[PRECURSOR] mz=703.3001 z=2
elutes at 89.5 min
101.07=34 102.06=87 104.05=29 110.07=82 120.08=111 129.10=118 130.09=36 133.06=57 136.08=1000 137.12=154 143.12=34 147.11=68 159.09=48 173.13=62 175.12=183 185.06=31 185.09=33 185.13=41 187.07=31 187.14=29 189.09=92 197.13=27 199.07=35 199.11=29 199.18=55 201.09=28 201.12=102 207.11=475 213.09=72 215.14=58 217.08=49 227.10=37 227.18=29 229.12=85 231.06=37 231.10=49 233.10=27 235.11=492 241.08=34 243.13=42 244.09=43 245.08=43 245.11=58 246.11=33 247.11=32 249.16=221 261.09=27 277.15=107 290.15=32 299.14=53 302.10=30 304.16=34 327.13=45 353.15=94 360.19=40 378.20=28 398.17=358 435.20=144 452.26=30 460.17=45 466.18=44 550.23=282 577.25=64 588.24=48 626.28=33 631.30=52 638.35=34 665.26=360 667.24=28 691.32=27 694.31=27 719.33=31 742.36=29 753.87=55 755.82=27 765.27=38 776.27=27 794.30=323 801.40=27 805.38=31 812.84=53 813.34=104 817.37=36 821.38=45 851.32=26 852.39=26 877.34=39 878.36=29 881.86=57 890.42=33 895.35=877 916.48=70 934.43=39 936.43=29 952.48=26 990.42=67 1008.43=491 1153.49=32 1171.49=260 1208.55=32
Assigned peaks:
- 102.06: immonium E
- 104.05: immonium M
- 136.08: immonium Y
- 175.12: y(1)
- 187.14: int. LT-CO
- 197.13: int. LT-H2O
- 207.11: a(2)
- 213.09: int. TE-H2O
- 215.14: int. LT
- 217.08: int. EN[Deamidated]-CO
- 231.06: int. N[Deamidated]D
- 231.10: int. TE
- 233.10: int. ME-CO
- 235.11: b(2)
- 245.08: int. EN[Deamidated]
- 249.16: int. YL-CO
- 261.09: int. ME
- 277.15: int. YL
- 299.14: int. YY-CO
- 304.16: y(2)
- 327.13: int. YY
- 360.19: int. YLT-H2O
- 378.20: int. YLT
- 398.17: b(3)
- 435.20: y(3)
- 550.23: y(4)
- 577.25: y(9)-H2O²⁺
- 665.26: y(5)
- 794.30: y(6)
- 877.34: y(7)-H2O
- 895.35: y(7)
- 990.42: y(8)-H2O
- 1008.43: y(8)
- 1153.49: y(9)-H2O
- 1171.49: y(9)
Putative peptide: AYYLTEN[Deamidated]DMER, 99%
Elemental formula: C60H88N14O23S
Monoisotopic mass: 1404.5867 Da
Share of listed intensity explained: 68%
Cleavages seen: 9 of 10
Observed mass: 1404.586 Da

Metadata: Material from Homo sapiens was analysed. Conditions of this sample: material: prostate tissue, FFPE radical prostatectomy; extract: whole cell protein extract, FASP digest; method: super-SILAC spike-in, SAX fractionation, Q Exactive. The enzyme used for digestion was trypsin. Precursor fragmentation: HCD.